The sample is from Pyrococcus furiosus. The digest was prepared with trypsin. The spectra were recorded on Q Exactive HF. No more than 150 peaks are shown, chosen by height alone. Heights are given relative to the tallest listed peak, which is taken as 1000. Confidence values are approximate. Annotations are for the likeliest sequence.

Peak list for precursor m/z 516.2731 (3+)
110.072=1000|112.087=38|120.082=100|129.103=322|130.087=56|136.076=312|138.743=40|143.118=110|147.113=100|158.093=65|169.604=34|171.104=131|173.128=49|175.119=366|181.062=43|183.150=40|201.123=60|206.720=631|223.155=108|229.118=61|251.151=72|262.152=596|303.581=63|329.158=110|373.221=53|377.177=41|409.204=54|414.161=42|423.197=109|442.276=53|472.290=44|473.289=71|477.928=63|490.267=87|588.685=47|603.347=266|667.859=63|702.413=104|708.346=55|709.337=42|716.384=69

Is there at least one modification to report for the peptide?
No modifications to list.

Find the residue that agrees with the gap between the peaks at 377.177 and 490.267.
The residue mass of leucine or isoleucine (L/I) is 113.084, which matches the gap of 113.090.

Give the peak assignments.
110.07 -> imm. H, 112.09 -> imm. R-NH3, 158.09 -> y1-NH3+, 175.12 -> y1+, 201.12 -> internal LD-CO, 223.16 -> a2+, 229.12 -> internal LD, 251.15 -> b2+, 262.15 -> y2+, 377.18 -> y3+, 423.20 -> b7++, 490.27 -> y4+, 603.35 -> y5+, 702.41 -> y6+

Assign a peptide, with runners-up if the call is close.
HLDVENHVIIDSR 0.99

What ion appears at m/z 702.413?
That's y6+ at m/z 702.413, in other words the last 6 residues (VIIDSR), charge 1+.

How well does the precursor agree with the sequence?
Error in ppm: +4.9 (calculated m/z 516.2706).

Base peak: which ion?
You are looking at imm. H at m/z 110.072, which corresponds to the immonium ion of histidine.